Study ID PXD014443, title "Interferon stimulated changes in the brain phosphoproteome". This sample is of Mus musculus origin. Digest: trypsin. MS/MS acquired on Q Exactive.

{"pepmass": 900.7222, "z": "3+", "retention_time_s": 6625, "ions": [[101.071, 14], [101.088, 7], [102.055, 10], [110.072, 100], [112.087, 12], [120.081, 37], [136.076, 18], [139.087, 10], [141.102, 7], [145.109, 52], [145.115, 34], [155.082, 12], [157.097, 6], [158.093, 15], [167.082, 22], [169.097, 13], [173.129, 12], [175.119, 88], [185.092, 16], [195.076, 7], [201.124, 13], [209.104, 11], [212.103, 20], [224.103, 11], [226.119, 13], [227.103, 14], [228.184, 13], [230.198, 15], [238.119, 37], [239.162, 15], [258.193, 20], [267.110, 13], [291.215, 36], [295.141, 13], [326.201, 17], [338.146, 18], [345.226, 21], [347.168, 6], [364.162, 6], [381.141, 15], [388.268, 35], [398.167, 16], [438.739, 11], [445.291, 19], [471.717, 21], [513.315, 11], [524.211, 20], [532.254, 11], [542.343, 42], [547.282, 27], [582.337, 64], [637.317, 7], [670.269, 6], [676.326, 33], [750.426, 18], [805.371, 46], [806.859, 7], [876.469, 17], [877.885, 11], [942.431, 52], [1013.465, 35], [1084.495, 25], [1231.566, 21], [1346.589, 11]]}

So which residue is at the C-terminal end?
Residue: arginine (R).

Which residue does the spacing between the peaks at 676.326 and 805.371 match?
With a residue mass of 129.043, glutamate (E) matches the gap of 129.045.

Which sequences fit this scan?
[+144.1021]-ISPAS[+79.9663]PAGS[+79.9663]PNADFAAHEESLGDR
Posterior probability: 99%

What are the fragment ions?
y1 175.119 | y3 347.168 | y5 547.282 | y6 676.326 | y7 805.371 | y8 942.431 | y8(2+) 471.717 | y9 1013.465 | y10 1084.495 | y11 1231.566 | y12 1346.589 | b1 258.193 | b2 345.226 | b4 513.315 | y1-NH3 158.093 | y17-H3PO4(2+) 877.885 | b5-H3PO4 582.337 | b7-H3PO4 750.426 | a1 230.198 | int. PA-CO 141.102 | int. SP-CO 157.097 | int. SP-H2O 167.082 | int. PA 169.097 | int. SL-CO 173.129 | int. SP 185.092 | int. SL 201.124 | int. AH 209.104 | int. PN 212.103 | int. PAG 226.119 | int. HE 267.110 | int. AHE 338.146 | int. PNAD 398.167 | Imm-E 102.055 | Imm-H 110.072 | Imm-R-NH3 112.087 | Imm-F 120.081 | whole tag 145.109

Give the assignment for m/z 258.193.
mz=258.193; ion=b1; description=the first residue (I), charge 1+